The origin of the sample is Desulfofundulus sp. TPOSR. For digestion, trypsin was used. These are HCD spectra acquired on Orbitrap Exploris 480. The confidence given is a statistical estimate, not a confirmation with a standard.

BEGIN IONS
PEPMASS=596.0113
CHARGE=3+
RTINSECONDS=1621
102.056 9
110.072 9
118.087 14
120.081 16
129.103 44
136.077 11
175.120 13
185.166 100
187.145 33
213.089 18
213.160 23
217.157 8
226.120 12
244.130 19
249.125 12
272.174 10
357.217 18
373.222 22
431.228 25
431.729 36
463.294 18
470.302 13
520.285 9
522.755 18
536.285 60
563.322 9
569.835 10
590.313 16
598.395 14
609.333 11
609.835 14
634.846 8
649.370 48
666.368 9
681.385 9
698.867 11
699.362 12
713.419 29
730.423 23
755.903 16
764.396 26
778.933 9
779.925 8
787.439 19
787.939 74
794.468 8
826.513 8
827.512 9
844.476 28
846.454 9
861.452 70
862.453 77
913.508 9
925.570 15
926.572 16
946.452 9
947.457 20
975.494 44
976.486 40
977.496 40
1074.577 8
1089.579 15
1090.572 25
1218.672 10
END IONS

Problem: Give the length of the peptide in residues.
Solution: Length: 15 residues.

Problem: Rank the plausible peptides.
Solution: VIDKLKLDPDLYTPR
Match confidence: secure, 99%
Alternative assignments: nothing close

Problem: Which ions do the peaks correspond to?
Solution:
136.077	imm(Y)
175.120	y_1
185.166	a_2
213.160	b_2
272.174	y_2
357.217	internal IDK
373.222	y_3
431.228	y_7++
463.294	b_8++
470.302	internal IDKL
536.285	y_4
609.333	y_10++
609.835	y_10++ isotope
649.370	y_5
764.396	y_6
778.933	y_13-NH3++
787.439	y_13++
861.452	y_7
862.453	y_7 isotope
925.570	b_8
926.572	b_8 isotope
976.486	y_8
977.496	y_8 isotope
1089.579	y_9